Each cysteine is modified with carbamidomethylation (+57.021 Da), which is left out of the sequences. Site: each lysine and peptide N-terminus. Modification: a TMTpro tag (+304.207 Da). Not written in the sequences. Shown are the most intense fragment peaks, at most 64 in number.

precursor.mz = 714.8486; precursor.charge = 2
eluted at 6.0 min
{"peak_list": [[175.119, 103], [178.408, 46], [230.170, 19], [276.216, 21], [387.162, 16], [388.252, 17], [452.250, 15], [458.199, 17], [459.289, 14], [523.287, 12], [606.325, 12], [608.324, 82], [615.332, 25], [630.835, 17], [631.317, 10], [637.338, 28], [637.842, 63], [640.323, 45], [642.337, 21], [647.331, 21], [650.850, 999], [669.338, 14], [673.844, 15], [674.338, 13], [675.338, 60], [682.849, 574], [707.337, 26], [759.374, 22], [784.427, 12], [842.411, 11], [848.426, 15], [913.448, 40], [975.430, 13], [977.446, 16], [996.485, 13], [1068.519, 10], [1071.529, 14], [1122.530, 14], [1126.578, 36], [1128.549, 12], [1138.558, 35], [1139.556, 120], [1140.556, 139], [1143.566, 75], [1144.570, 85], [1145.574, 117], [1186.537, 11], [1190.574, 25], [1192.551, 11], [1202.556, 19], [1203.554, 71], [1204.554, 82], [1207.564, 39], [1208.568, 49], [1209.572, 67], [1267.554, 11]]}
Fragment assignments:
  175.119 y1
  387.162 y3-NH3
  452.250 b1
  459.289 b2-CH4SO
  523.287 b2
  606.325 b3-CH4SO
  631.317 y5
  682.849 parent-CH4SO^2+
  759.374 y6
  842.411 y7-CH4SO
  848.426 b5-CH4SO
  913.448 y8-CH4SO
  977.446 y8
  1122.530 b7-NH3
  1139.556 b7
  1140.556 b7 iso1
  1190.574 b8-CH4SO
Sequence: M[Oxidation]AM[Oxidation]QNLNDR
Estimated confidence: high, 90%
Mods: oxidation on M1 and oxidation on M3
Formula: C50[13C]7H98N16[15N]2O20S2
Matched intensity: 33%
Bonds covered: 6 of 8
Organism: Homo sapiens
Neutral mass: 1427.683 Da
Order taken from the database: N5-N7

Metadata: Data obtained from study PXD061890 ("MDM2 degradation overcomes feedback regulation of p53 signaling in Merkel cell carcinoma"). Origin (species): Homo sapiens. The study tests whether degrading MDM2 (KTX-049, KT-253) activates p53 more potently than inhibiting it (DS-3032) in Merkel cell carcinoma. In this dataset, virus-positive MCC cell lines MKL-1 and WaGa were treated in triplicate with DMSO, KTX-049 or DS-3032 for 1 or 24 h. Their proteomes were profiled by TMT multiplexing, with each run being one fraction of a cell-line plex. The digesting enzyme was trypsin. Peptides were fragmented with HCD and the spectra were recorded on Orbitrap Fusion Lumos.